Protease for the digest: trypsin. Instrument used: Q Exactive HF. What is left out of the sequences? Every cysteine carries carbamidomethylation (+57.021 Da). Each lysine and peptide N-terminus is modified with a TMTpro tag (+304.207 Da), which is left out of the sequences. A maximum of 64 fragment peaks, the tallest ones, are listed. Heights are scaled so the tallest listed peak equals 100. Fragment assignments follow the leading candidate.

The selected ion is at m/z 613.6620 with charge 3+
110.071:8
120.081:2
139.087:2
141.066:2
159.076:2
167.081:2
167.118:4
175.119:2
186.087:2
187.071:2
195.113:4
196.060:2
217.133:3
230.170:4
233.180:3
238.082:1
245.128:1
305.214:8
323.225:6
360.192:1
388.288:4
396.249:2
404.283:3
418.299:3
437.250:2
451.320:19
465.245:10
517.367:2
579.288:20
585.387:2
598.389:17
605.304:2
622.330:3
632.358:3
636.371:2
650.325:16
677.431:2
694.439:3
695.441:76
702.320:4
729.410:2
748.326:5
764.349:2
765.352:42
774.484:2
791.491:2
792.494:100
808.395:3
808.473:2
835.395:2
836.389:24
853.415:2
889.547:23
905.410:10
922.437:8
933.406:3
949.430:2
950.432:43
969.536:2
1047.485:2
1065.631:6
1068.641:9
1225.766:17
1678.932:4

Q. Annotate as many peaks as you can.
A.
- y1, 451.320
- y2, 598.389
- y3, 695.441
- y4, 792.494
- y5, 889.547
- b1, 465.245
- b2, 579.288
- b3, 650.325
- b4, 765.352
- b5, 836.389
- b6, 950.432
- b7, 1047.485
- y3-H2O, 677.431
- y4-H2O, 774.484
- b4-NH3, 748.326
- b6-NH3, 933.406
- a1, 437.250
- a3, 622.330
- a5, 808.395
- a6, 922.437
- AD-CO internal, 159.076
- PP-CO internal, 167.118
- NA internal, 186.087
- AD internal, 187.071
- PP internal, 195.113
- PF-CO internal, 217.133
- PF internal, 245.128
- imm F, 120.081
- intact tag, 305.214

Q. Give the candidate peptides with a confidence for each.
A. {"CNADANPPPFK": 0.99}

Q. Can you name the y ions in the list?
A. y1, y2, y3, y4 and y5.

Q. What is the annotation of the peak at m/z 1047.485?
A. Identity of m/z 1047.485: b7 - the first 7 residues (CNADANP), charge 1+.

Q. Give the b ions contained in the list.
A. b1, b2, b3, b4, b5, b6 and b7.

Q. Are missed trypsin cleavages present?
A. None were missed.